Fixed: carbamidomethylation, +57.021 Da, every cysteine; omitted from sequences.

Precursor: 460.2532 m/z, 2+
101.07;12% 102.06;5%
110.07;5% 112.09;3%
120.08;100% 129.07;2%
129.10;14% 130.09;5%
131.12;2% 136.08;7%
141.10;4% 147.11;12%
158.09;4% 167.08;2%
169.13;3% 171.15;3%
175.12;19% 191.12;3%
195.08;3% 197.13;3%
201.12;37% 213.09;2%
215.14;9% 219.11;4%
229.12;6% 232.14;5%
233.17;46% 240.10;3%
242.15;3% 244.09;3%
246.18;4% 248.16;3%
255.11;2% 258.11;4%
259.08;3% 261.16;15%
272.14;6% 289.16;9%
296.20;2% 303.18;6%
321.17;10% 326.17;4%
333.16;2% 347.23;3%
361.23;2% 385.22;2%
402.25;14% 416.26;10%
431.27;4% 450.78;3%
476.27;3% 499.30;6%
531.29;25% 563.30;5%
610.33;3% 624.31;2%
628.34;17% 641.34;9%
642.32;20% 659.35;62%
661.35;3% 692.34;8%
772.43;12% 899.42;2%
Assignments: y1 +R 175.12; y2 +N 289.16; y3 +I 402.25; y4 +E 531.29; y5 +Q 659.35; y6 +L 772.43; b2 +FL 261.16; y1-NH3 158.09; y2-NH3 272.14; y3-NH3 385.22; y5-H2O 641.34; y5-NH3 642.32; y5-H2O++ 321.17; a2 233.17; int(QE-H2O) 240.10; int(LQ) 242.15; int(QE) 258.11; Q immonium 101.07; E immonium 102.06; R-NH3 immonium 112.09; F immonium 120.08
ID: FLQEINR
Assignment confidence: 99%
Modifications: none | Elemental formula: C41H66N12O12 | Calculated mass: 918.4923 Da | Mass error: -0.5 ppm | Explained intensity: 63% | Backbone bonds with an ion: 6 of 6 | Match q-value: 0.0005 | Protein: GST C-terminal domain-containing protein (A0A8R2AMZ9) | Location: 93-99 | Neutral mass: 918.492 Da | Order taken from the database: none
Likely interfering peptide: DIEM[Oxidation]LAGR [z=2] - b2 229.12; y2 232.14; y3 303.18; y4 416.26; y5 563.30; y6 692.34

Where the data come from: Sample source (organism): Bombyx mori. Sample details: material: whole animal; time: egg, freshly laid (white); stage: egg. Proteolysis: trypsin. Acquisition: HCD on Orbitrap Exploris 480.